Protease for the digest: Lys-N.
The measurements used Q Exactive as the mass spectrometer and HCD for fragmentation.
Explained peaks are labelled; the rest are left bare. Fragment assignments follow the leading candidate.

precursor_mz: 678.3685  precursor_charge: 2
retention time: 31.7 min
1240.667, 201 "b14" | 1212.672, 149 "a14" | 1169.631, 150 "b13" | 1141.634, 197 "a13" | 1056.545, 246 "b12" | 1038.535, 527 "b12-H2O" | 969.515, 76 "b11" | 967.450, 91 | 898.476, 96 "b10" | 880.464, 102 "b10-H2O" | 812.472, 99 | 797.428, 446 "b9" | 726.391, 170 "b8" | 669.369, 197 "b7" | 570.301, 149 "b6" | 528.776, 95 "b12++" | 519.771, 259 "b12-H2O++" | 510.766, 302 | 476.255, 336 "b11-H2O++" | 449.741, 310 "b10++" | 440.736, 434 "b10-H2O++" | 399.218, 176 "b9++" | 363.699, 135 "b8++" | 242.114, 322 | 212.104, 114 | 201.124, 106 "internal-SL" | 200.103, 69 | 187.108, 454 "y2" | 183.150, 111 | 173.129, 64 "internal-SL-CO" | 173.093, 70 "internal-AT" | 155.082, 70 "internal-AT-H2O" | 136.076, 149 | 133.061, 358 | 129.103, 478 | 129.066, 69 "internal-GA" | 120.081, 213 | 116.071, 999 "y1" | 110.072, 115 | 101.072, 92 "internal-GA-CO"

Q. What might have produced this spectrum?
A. RAVGGEVGATASLAP (prob. 99%)

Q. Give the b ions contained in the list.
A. b6, b7, b8, b9, b10, b11, b12, b13 and b14.